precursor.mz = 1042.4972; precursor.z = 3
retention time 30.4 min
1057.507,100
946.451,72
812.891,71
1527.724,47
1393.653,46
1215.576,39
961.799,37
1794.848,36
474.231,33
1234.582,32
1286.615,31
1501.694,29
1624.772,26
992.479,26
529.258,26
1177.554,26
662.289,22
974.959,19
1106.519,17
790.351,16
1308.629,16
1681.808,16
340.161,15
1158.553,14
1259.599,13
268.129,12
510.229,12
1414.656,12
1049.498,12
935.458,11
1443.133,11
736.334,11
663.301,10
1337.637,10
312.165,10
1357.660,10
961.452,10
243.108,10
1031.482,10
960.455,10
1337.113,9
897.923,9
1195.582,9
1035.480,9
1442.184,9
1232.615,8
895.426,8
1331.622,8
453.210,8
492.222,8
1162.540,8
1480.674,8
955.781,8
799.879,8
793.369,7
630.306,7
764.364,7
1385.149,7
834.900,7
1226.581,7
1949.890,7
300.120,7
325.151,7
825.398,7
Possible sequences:
- GGAGPP(ox)GPEGGKGAAGPP(ox)GPP(ox)GAAGTPGLQGMP(ox)GER (confidence 75%)
- anything else (confidence 25%)
Fragment assignments: 243.11: b4, 268.13: internal GPP(ox), 300.12: internal P(ox)GE, 312.17: a5, 325.15: internal GPP(ox)G, 340.16: b5, 453.21: b6, 474.23: y4, 492.22: b7-18, 510.23: b7, 529.26: y10(2+), 662.29: y6, 736.33: b9, 764.36: y16(2+), 790.35: y7, 799.88: b20(2+), 812.89: y17(2+), 897.92: y19(2+), 946.45: y20(2+), 960.46: y9, 961.45: y9 M+1, 974.96: y21(2+), 1035.48: b13, 1057.51: y10, 1106.52: b14, 1158.55: y11, 1177.55: b15, 1195.58: y27(2+), 1215.58: y12, 1234.58: b16, 1286.62: y13, 1308.63: y29(2+), 1331.62: b17, 1357.66: y14, 1385.15: y31-17(2+), 1393.65: y31(2+), 1414.66: y15, 1442.18: y32(2+), 1501.69: b19, 1527.72: y16, 1624.77: y17, 1681.81: y18, 1794.85: y19, 1949.89: b25-18

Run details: Species: Homo sapiens. Conditions of this sample: material: dermis (de-epithelialized skin); extract: 4 M guanidine hydrochloride (integral ECM fraction). Enzymatic digestion was performed using trypsin. The peptides were measured on Q Exactive.